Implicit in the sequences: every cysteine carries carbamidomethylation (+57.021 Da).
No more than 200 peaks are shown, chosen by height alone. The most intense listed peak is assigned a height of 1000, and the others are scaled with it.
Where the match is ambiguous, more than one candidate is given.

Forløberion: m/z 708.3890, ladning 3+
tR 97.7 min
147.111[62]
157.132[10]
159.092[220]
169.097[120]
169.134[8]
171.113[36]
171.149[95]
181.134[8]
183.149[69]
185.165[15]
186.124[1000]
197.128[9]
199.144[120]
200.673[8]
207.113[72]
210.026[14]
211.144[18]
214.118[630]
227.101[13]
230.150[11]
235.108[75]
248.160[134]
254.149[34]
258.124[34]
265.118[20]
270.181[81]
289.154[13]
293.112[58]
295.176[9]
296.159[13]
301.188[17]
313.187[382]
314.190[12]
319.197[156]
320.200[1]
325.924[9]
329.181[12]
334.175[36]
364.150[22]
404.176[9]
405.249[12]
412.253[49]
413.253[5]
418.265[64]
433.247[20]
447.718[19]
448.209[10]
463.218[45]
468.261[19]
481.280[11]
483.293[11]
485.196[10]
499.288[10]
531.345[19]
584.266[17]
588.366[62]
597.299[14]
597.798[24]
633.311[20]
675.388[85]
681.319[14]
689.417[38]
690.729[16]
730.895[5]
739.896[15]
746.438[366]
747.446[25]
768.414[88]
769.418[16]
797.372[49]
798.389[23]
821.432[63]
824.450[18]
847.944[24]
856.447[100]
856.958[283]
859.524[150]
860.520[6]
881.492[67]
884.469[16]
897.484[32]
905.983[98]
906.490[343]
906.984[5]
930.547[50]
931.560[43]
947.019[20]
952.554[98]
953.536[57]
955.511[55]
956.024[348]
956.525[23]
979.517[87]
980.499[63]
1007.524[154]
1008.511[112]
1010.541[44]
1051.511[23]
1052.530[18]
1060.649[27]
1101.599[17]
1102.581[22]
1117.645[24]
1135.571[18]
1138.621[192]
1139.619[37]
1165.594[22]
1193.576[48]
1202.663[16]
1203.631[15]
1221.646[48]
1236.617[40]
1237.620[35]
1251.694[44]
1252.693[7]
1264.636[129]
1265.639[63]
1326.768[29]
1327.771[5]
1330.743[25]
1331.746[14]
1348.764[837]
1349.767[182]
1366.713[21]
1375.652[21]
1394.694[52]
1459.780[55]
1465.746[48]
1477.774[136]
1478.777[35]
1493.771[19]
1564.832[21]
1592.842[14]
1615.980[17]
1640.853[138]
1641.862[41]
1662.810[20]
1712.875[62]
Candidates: {"NVVVAYEPIWAIGTGLVATK plus a sodium ion in place of a proton (+21.982 Da), site not determined": "90%"}
From protein: Triosephosphate isomerase (SMACR_02004, A0A8S8ZJU5) | Neutral mass: 2122.145 Da
Ion assignments:
  147.11 y1
  159.09 imm W
  171.11 int VA
  171.15 int VV-CO
  183.15 int PI-CO
  186.12 a2
  199.14 int VV
  207.11 int AY-CO
  211.14 int PI
  214.12 b2
  230.15 y2-H2O
  235.11 int AY
  248.16 y2
  258.12 int WA
  270.18 int VVA
  295.18 b3-H2O
  296.16 b3-NH3
  301.19 y3-H2O
  313.19 b3
  314.19 b3 M+1
  319.20 y3
  320.20 y3 M+1
  329.18 int IGTG
  334.18 int VAY
  412.25 b4
  413.25 b4 M+1
  418.27 y4
  483.29 b5
  485.20 int VAYE(na)
  531.35 y5
  588.37 y6
  689.42 y7
  730.90 y14-NH3^2
  746.44 y8
  747.45 y8 M+1
  797.37 b7
  847.94 y16-NH3^2
  856.45 y16^2
  859.52 y9
  860.52 y9 M+1
  897.48 y17-NH3^2
  905.98 y17^2
  930.55 y10
  947.02 y18-NH3^2
  955.51 y18^2
  979.52 a9
  1007.52 b9
  1165.59 a10
  1193.58 b10
  1264.64 b11
  1265.64 b11 M+1
  1326.77 y13
  1327.77 y13 M+1
  1459.78 y14-H2O
  1477.77 y14
  1478.78 y14 M+1
  1640.85 y15
  1641.86 y15 M+1

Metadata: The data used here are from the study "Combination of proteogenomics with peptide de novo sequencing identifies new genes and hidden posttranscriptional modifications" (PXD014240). This sample is of Sordaria macrospora origin. The sample: strain: R19027 (wild type); genotype: wild type; genome: PRJNA391581; material: mycelium; time: 7 days; medium: BMM liquid medium; method: trypsin digestion, pH 8. Proteolysis was carried out with trypsin.